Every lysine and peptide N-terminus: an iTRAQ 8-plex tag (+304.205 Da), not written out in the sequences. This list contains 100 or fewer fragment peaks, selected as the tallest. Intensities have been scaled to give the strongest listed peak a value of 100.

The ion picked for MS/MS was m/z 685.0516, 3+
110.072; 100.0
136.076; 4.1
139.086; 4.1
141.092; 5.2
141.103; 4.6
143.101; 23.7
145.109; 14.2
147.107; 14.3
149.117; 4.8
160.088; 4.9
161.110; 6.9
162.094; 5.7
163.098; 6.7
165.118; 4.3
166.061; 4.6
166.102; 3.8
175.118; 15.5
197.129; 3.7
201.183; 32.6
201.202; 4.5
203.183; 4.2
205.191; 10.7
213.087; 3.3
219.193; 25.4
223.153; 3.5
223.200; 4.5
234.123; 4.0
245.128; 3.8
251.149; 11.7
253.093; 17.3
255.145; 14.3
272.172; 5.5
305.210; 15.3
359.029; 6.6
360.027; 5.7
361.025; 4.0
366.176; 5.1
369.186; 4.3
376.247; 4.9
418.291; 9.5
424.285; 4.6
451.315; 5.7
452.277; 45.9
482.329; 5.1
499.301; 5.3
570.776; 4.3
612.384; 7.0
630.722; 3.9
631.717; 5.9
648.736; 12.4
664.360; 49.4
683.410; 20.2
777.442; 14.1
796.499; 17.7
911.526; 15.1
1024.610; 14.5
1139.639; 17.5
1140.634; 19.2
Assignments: y1 = 175.12 | y2 = 272.17 | y4 = 499.30 | y5 = 612.38 | y6 = 683.41 | y7 = 796.50 | y8 = 911.53 | y9 = 1024.61 | y10 = 1139.64 | b1 = 452.28 | b3 = 664.36 | b4 = 777.44 | y2-NH3 = 255.15 | y3-NH3 = 369.19 | a1 = 424.29 | int. PD = 213.09 | int. IH-CO = 223.15 | int. IH = 251.15 | int. HD = 253.09 | int. DIH = 366.18 | Imm-H = 110.07 | tag ion = 305.21 | y10 isotope = 1140.63
Top hit: FPDIHDLDLALLNPR
Confidence: 99%
Theoretical neutral mass: 2052.1311 Da
Bonds covered: 12 of 14
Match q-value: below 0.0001

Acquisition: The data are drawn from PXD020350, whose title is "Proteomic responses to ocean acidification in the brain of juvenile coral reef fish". Sample source (organism): Acanthochromis polyacanthus. Experimental condition: material: whole brain; time: juvenile, 5 weeks old; extract: protein, tryptic peptides, SCX fractionated; mixed channels: control and elevated CO2 (short-term, long-term, inter-generational) for sensitive and tolerant parental phenotypes. The peptides result from digestion with trypsin. Analysis was carried out on Q Exactive HF.